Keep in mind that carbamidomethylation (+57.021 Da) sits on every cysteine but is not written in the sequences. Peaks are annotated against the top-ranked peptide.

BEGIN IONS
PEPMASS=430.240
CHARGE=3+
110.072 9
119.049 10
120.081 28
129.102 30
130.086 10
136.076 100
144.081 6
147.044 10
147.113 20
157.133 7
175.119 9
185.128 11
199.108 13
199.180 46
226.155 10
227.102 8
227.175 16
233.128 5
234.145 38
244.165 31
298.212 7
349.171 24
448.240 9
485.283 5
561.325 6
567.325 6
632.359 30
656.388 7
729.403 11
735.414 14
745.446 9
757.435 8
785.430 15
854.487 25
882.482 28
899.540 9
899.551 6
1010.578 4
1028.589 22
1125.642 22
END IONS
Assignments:
imm(F): 120.081
y1-H2O: 129.102
y1-NH3: 130.086
imm(Y): 136.076
y1: 147.113
y2-H2O: 226.155
a2: 233.128
y2: 244.165
internal PEALR: 567.325
y8: 899.551
y9-H2O: 1010.578
y9: 1028.589
y10: 1125.642
Putative peptide: YPEALRPAFPK (0.99)
Modifications: none; Elemental formula: C62H93N15O15; Explained intensity: 43%; Bonds covered: 5 of 10; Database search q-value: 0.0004; Order taken from the database: A4-F9

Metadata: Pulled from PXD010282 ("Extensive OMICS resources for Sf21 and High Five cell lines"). The study's record names Spodoptera frugiperda and Trichoplusia ni. Conditions of this sample: strain: Sf21; material: cells; extract: tryptic peptides, high pH reversed-phase prefractionated; method: MaxQuant Andromeda peak list, HCD FTMS. Proteolysis was carried out with trypsin. The peak lists were processed by MaxQuant, which moves fragments of known charge to their 1+ m/z.